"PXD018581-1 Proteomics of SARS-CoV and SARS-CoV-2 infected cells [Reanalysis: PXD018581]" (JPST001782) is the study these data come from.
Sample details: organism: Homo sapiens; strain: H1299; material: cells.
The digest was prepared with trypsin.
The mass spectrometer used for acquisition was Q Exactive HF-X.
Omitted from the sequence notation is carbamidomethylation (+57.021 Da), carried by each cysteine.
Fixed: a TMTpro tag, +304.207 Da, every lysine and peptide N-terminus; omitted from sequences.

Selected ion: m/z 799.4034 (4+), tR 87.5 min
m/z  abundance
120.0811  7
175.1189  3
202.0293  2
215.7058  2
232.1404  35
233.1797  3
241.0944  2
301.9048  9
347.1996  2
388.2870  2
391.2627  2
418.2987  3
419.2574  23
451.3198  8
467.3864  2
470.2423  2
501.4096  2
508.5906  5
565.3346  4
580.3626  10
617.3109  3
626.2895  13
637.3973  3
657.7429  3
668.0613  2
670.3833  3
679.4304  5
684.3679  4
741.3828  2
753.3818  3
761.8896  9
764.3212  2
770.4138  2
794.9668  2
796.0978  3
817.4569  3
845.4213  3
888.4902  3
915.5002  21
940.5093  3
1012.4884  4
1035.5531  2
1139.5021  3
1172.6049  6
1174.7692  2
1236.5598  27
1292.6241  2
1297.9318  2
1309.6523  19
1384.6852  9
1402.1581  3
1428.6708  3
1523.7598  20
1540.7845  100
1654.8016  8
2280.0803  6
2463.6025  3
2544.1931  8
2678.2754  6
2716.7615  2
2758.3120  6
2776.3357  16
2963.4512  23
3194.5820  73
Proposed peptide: NPPGFAFVEFEDPRDAADAVRELDGR - probable, 90%
Elemental formula: C135[13C]7H213N37[15N]2O45
Calculated monoisotopic mass: 3193.5753 Da
Bond coverage: 10 of 25
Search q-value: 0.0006
Observed mass: 3193.584 Da
Stretches of unproven order: P2-G4, V8-D12, P13-D15, A16-D18, A19-D24
Annotation: 1540.78 y14, 3194.58 parent, 232.14 y2, 2963.45 b24, 419.26 b1, 915.50 y8, 1523.76 y14-NH3, 2776.34 y25, 626.29 internal PRDAAD, 761.89 y14-H2O^2, 1654.80 b12, 120.08 imm(F), 2758.31 y25-H2O, 2280.08 b18, 1172.60 y11, 817.46 b5, 670.38 b4, 888.49 b6, 175.12 y1, 617.31 internal PPGFAF, 470.24 internal PPGFA, 391.26 a1, 1035.55 b7